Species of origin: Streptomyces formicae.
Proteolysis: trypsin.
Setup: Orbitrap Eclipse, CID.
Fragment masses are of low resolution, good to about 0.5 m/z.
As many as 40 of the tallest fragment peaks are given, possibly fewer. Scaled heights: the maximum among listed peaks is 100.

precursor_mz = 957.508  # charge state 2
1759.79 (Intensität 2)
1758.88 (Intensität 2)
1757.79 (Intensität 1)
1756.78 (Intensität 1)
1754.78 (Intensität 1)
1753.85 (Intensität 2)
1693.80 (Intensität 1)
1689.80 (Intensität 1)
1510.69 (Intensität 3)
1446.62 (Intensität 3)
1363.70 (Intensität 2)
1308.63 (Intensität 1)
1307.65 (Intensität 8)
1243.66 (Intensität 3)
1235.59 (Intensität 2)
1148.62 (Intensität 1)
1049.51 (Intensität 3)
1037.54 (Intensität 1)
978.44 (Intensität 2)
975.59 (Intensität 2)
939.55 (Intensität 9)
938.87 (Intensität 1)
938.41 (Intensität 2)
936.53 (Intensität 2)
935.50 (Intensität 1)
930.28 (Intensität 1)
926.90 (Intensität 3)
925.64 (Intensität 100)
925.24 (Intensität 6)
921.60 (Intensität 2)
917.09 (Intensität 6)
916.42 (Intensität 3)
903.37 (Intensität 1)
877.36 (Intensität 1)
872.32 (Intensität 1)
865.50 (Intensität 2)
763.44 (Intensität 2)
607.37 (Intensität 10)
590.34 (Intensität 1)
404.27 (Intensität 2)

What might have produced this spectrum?
[TMTpro]-VM[Oxidation]QSVATNGVPATYR [0.99]

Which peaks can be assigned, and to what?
[(607.37, "y5"), (1307.65, "b10"), (1049.51, "y10"), (1510.69, "y14"), (865.50, "b5"), (1235.59, "y12"), (404.27, "b1"), (936.53, "b6"), (1308.63, "b10 isotope"), (1037.54, "b7")]

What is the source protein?
Myo-inositol 2-dehydrogenase (KY5_0161c, A0A291Q0G0), residues 67 to 81.